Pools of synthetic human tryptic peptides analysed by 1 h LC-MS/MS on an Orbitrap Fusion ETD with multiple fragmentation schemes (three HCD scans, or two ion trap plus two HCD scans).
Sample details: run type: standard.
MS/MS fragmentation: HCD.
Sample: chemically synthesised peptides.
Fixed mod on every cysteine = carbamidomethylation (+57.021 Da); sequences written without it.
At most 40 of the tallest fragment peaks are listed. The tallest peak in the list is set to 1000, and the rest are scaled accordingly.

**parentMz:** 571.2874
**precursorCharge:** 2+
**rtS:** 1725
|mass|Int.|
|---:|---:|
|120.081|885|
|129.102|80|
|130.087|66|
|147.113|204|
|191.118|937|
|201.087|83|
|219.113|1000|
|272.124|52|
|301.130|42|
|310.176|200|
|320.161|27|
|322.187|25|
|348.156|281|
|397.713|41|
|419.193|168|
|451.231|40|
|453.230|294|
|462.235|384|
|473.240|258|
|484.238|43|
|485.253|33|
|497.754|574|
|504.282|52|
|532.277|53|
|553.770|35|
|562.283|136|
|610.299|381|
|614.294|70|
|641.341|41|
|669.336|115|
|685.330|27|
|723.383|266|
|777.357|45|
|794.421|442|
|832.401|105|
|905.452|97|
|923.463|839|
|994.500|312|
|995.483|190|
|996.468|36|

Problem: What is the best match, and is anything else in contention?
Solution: {"FAEALHYYK": 0.99}

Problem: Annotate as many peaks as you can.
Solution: 219.11: b2, 191.12: a2, 120.08: F immonium, 923.46: y7, 497.75: y8^2, 794.42: y6, 462.24: y7^2, 610.30: y4, 994.50: y8, 453.23: y7-H2O^2, 348.16: b3, 723.38: y5, 473.24: y3, 147.11: y1, 310.18: y2, 419.19: b4, 562.28: parent-H2O^2, 669.34: b6, 832.40: b7, 905.45: y7-H2O, 201.09: int AE, 129.10: y1-H2O, 130.09: y1-NH3, 532.28: b5, 504.28: a5, 272.12: int AEA, 301.13: int HY, 397.71: y6^2, 641.34: a6, 451.23: int EALH, 485.25: int ALHY, 320.16: a3, 322.19: int ALH

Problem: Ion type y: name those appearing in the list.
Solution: y1, y2, y3, y4, y5, y6, y7 and y8.

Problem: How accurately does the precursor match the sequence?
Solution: Error -0.1 ppm vs. calculated m/z 571.2875.

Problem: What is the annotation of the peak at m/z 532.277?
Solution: The identity of the m/z 532.277 peak is b5: the first 5 residues (FAEAL), charge 1+.